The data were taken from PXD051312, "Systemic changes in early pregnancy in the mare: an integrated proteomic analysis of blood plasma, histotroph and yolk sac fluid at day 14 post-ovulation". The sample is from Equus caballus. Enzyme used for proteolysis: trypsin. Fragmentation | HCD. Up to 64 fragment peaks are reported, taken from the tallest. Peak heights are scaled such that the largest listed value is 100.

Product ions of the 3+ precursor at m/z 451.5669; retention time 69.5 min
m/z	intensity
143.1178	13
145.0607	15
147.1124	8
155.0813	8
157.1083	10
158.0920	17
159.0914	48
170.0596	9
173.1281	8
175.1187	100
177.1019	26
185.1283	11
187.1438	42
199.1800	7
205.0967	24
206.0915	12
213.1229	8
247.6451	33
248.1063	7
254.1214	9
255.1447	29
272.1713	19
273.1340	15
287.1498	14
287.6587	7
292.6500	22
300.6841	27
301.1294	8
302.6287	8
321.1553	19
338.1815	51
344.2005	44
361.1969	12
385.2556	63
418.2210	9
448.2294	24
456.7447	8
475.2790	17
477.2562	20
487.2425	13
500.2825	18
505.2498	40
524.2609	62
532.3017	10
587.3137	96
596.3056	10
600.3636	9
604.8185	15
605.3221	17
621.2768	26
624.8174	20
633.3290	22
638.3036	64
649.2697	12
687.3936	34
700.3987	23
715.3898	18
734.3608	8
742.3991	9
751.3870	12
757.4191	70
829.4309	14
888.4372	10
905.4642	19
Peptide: SGFRGPLNWYR (99%)
Molecular formula: C63H89N19O15; Precursor mass error: +0.2 ppm; Matched intensity: 57%; Cleavages seen: 9 of 10; Taxon: Equus caballus; Observed mass: 1351.679 Da
Fragment annotation:
143.1178	13	unassigned
145.0607	15	b2
147.1124	8	unassigned
155.0813	8	int(GP)
157.1083	10	y1-H2O
158.0920	17	y1-NH3
159.0914	48	imm W
170.0596	9	unassigned
173.1281	8	unassigned
175.1187	100	y1
177.1019	26	int(GF-CO)
185.1283	11	unassigned
187.1438	42	unassigned
199.1800	7	unassigned
205.0967	24	int(GF)
206.0915	12	unassigned
213.1229	8	unassigned
247.6451	33	unassigned
248.1063	7	unassigned
254.1214	9	y3-NH3 2+
255.1447	29	unassigned
272.1713	19	unassigned
273.1340	15	int(NW-CO)
287.1498	14	unassigned
287.6587	7	unassigned
292.6500	22	b6-H2O 2+
300.6841	27	unassigned
301.1294	8	int(NW)
302.6287	8	unassigned
321.1553	19	y2-NH3
338.1815	51	y2
344.2005	44	unassigned
361.1969	12	int(GFR)
385.2556	63	unassigned
418.2210	9	int(GFRG)
448.2294	24	b4
456.7447	8	unassigned
475.2790	17	unassigned
477.2562	20	a5
487.2425	13	b5-H2O
500.2825	18	unassigned
505.2498	40	b5
524.2609	62	y3
532.3017	10	unassigned
587.3137	96	unassigned
596.3056	10	y9-NH3 2+
600.3636	9	unassigned
604.8185	15	y9 2+
605.3221	17	y9 2+ isotope
621.2768	26	y4-NH3
624.8174	20	y10-NH3 2+
633.3290	22	y10 2+
638.3036	64	y4
649.2697	12	unassigned
687.3936	34	a7
700.3987	23	unassigned
715.3898	18	b7
734.3608	8	y5-NH3
742.3991	9	unassigned
751.3870	12	y5
757.4191	70	unassigned
829.4309	14	b8
888.4372	10	y7-NH3
905.4642	19	y7